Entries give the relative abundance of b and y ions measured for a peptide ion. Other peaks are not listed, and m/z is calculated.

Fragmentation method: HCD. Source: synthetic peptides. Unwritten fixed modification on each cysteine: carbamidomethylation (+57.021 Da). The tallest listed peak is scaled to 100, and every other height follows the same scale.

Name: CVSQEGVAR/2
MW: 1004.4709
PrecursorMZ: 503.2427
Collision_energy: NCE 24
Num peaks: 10
175.119 3 y1+
246.156 8 y2+
260.106 36 b2+
347.138 9 b3+
373.693 2 y7++
402.246 17 y4+
475.197 2 b4+
531.289 15 y5+
659.347 10 y6+
746.379 100 y7+

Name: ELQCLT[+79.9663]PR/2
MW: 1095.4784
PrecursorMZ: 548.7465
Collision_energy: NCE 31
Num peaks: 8
175.119 17 y1+
243.134 6 b2+
272.172 100 y2+
363.654 5 y5++
453.186 12 y3+
566.270 14 y4+
726.300 28 y5+
854.359 6 y6+

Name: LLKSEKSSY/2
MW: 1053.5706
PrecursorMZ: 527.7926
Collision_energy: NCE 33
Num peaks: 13
182.081 30 y1+
227.175 18 b2+
269.113 20 y2+
414.709 53 y7++
442.302 6 b4+
471.251 29 y8++
484.240 18 y4+
571.345 9 b5+
613.283 9 y5+
699.440 5 b6+
700.315 67 y6+
828.410 100 y7+
941.494 16 y8+

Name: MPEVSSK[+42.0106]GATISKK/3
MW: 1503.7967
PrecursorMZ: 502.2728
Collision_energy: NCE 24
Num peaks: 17
229.101 2 b2+
352.719 2 y7++
358.143 2 b3+
362.240 3 y3+
429.705 4 b8++
437.771 2 y8++
457.212 1 b4+
475.324 3 y4+
524.803 7 y10++
574.338 7 y11++
576.372 6 y5+
638.859 18 y12++
647.409 2 y6+
687.385 100 y13++
704.430 10 y7+
858.403 2 b8+
1048.600 2 y10+

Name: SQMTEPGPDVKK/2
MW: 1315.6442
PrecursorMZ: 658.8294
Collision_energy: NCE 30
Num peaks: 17
147.113 4 y1+
216.098 70 b2+
275.208 6 y2+
347.138 12 b3+
370.719 2 y7++
374.276 7 y3+
448.186 7 b4+
551.284 8 y10++
577.229 4 b5+
586.356 4 y5+
615.313 2 y11++
643.377 6 y6+
740.430 100 y7+
869.473 13 y8+
970.520 35 y9+
1042.451 1 b10+
1101.561 42 y10+

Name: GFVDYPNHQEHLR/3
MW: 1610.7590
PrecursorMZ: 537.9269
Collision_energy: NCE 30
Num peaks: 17
175.119 8 y1+
205.097 39 b2+
288.203 4 y2+
304.166 5 b3+
410.215 13 y6++
419.193 3 b4+
425.262 8 y3+
467.236 9 y7++
515.763 100 y8++
554.305 8 y4+
597.294 71 y9++
654.808 59 y10++
682.363 15 y5+
704.342 58 y11++
819.422 12 y6+
933.465 7 y7+
1030.518 14 y8+

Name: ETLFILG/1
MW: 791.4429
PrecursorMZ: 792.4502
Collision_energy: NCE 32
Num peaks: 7
189.123 9 y2+
231.098 22 b2+
302.207 2 y3+
344.182 100 b3+
491.250 75 b4+
604.334 18 b5+
717.418 3 b6+